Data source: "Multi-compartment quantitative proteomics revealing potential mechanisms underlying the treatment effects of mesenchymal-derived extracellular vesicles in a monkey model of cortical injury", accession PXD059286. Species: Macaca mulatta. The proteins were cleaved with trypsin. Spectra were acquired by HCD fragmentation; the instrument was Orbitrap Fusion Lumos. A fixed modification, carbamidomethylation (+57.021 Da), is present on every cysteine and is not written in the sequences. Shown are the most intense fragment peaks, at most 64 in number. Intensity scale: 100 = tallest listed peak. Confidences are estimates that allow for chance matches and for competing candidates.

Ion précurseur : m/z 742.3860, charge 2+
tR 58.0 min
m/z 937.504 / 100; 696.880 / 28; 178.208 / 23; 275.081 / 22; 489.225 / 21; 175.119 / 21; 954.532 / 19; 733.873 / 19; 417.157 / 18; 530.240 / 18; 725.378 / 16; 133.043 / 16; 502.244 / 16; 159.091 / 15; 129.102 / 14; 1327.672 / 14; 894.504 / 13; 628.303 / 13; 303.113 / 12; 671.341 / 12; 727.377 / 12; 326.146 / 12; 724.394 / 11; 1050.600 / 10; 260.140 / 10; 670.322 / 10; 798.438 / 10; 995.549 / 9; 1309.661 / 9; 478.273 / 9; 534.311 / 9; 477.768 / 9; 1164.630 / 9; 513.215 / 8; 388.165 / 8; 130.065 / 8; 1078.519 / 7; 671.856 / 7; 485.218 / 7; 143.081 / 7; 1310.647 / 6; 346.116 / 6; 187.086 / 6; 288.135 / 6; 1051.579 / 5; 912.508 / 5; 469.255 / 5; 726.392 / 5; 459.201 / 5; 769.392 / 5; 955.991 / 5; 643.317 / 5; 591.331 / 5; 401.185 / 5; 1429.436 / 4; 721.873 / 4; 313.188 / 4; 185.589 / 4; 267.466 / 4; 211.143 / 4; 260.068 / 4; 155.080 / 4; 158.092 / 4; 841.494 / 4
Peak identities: 937.504 y8-NH3 | 275.081 int. CN | 489.225 y4 | 175.119 y1 | 954.532 y8 | 733.873 p-NH3²⁺ | 417.157 b4 | 530.240 b5 | 133.043 imm C(cam) | 502.244 a5 | 628.303 y5-NH3 | 303.113 b3 | 671.341 y11²⁺ | 727.377 y6-NH3 | 1050.600 y9-NH3 | 995.549 b9 | 1309.661 b12 | 478.273 y8²⁺ 13C | 534.311 y9²⁺ | 477.768 y8²⁺ | 1164.630 y10-NH3 | 513.215 b5-NH3 | 388.165 int. CNL | 485.218 int. CNLP | 143.081 b2 | 346.116 int. ACN | 469.255 y8-NH3²⁺ | 459.201 int. ACNL | 591.331 y10²⁺ | 211.143 int. LP | 155.080 int. GP | 158.092 y1-NH3
Proposed peptide: AACNLPIVRGPCR
Certainty: 0.99
PTMs: only the fixed ones
Formula: C61H106N22O17S2
Calculated monoisotopic mass: 1482.7548 Da
Cleavages seen: 6 of 12